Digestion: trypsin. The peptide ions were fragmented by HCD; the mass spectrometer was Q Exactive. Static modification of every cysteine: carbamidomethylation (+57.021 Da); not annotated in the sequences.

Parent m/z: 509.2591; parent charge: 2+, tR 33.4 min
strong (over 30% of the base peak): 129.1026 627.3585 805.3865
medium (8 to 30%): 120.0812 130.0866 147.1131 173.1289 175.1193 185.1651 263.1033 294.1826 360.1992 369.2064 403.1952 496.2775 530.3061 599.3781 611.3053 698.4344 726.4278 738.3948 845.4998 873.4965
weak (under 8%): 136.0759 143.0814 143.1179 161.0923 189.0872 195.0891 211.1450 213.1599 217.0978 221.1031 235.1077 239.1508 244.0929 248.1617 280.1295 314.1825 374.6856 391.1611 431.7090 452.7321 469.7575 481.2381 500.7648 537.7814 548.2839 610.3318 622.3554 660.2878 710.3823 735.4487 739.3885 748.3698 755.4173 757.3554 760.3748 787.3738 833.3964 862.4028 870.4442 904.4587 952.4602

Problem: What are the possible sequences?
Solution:
  FDQPGLGQR (0.99)

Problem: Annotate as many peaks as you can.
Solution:
120.0812 → F immonium
175.1193 → y1
235.1077 → a2
263.1033 → b2
314.1825 → y6(2+)
360.1992 → y3
391.1611 → b3
530.3061 → y5
610.3318 → y6-NH3
627.3585 → y6
738.3948 → y7-NH3
755.4173 → y7
870.4442 → y8

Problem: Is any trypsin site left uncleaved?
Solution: None were missed.

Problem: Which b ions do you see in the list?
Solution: b2 and b3.